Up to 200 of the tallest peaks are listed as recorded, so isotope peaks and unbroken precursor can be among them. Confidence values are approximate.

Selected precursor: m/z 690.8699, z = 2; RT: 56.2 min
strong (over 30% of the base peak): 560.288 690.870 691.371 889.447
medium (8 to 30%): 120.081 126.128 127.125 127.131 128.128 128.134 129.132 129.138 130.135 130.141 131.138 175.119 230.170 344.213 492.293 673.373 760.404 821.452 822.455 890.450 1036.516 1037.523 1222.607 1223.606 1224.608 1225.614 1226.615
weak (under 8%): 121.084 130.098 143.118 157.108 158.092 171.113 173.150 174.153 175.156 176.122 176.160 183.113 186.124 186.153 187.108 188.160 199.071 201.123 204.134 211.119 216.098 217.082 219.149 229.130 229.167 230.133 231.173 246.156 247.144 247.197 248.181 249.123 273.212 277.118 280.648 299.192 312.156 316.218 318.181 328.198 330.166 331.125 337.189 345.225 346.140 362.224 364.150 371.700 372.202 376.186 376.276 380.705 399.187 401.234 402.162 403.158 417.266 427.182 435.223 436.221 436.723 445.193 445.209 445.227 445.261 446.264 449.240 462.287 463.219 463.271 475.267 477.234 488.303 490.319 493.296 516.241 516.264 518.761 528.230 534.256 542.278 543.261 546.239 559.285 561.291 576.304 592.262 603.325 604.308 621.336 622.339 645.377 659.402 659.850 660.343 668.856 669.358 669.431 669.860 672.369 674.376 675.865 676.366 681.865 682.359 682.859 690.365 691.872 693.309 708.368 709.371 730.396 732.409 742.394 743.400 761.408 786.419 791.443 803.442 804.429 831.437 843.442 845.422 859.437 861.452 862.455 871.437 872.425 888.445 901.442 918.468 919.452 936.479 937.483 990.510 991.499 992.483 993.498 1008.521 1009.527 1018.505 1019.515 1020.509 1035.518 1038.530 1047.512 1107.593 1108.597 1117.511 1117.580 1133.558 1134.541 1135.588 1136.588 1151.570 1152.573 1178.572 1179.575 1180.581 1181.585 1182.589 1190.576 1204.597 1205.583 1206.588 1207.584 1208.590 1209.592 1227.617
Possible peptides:
  [TMT6plex]-NTDISEFVAR (very strong, 99%)
Modified residues: a TMT 6/10/11-plex tag on the N-terminus | Chemical formula: C57[13C]4H98N15[15N]O20 | Monoisotopic mass: 1379.7248 Da | Precursor mass error: +0.3 ppm | Bond coverage: 9 of 9 | Protein match: mitogen-activated protein kinase kinase (lic, Q9U983) | Protein positions: 314-323 | Taxon: Drosophila melanogaster
Fragment matches: 175.12 is y1; 246.16 is y2; 345.23 is y3; 492.29 is y4; 621.34 is y5; 708.37 is y6; 821.45 is y7; 936.48 is y8; 344.21 is b1; 445.26 is b2; 560.29 is b3; 673.37 is b4; 760.40 is b5; 889.45 is b6; 1036.52 is b7; 1135.59 is b8; 157.11 is y1-H2O; 158.09 is y1-NH3; 229.13 is y2-NH3; 328.20 is y3-NH3; 475.27 is y4-NH3; 603.33 is y5-H2O; 604.31 is y5-NH3; 803.44 is y7-H2O; 804.43 is y7-NH3; 918.47 is y8-H2O; 919.45 is y8-NH3; 1019.52 is y9-H2O; 542.28 is b3-H2O; 543.26 is b3-NH3; 742.39 is b5-H2O; 871.44 is b6-H2O; 872.43 is b6-NH3; 1018.51 is b7-H2O; 1117.58 is b8-H2O; 316.22 is a1; 417.27 is a2; 645.38 is a4; 732.41 is a5; 861.45 is a6; 1008.52 is a7; 1107.59 is a8; 681.87 is precursor-H2O^2+; 682.36 is precursor-NH3^2+; 690.87 is precursor^2+; 143.12 is int(VA-CO); 171.11 is int(VA); 183.11 is int(IS-H2O); 199.07 is int(TD-H2O); 201.12 is int(IS); 217.08 is int(TD); 219.15 is int(FV-CO); 247.14 is int(FV); 249.12 is int(EF-CO); 277.12 is int(EF); 312.16 is int(TDI-H2O); 318.18 is int(FVA); 330.17 is int(TDI); 346.14 is int(SEF-H2O); 364.15 is int(SEF); 376.19 is int(EFV); 445.19 is int(DISE); 463.22 is int(SEFV); 477.23 is int(ISEF); 120.08 is Imm-F; 230.17 is intact tag; 126.13 is tag reporter; 127.13 is tag reporter; 127.13 is tag reporter; 128.13 is tag reporter; 128.13 is tag reporter; 129.13 is tag reporter; 129.14 is tag reporter; 130.14 is tag reporter; 130.14 is tag reporter; 131.14 is tag reporter; 121.08 is Imm-F isotope; 176.12 is y1 isotope; 230.13 is y2-NH3 isotope; 231.17 is intact tag isotope; 446.26 is b2 isotope; 493.30 is y4 isotope; 561.29 is b3 isotope; 622.34 is y5 isotope; 674.38 is b4 isotope; 682.86 is precursor-NH3^2+ isotope; 691.37 is precursor^2+ isotope; 691.87 is precursor^2+ 2nd isotope; 709.37 is y6 isotope; 743.40 is b5-H2O isotope; 761.41 is b5 isotope; 822.46 is y7 isotope; 862.46 is a6 isotope; 890.45 is b6 isotope; 937.48 is y8 isotope; 1009.53 is a7 isotope; 1020.51 is y9-H2O isotope; 1037.52 is b7 isotope; 1038.53 is b7 2nd isotope; 1108.60 is a8 isotope; 1136.59 is b8 isotope

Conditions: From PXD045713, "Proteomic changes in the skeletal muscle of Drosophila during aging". Taxonomy: Drosophila melanogaster. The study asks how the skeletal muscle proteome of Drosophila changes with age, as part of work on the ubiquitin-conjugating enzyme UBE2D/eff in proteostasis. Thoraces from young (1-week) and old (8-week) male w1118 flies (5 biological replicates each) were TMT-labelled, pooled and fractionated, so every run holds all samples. Sample details: run type: fraction series; strain: w1118; material: thorax (skeletal muscle), male; mixed conditions: age 1 week and 8 weeks; fraction: 12. Enzyme: trypsin. Mass spectrometer Orbitrap Fusion, fragmentation HCD.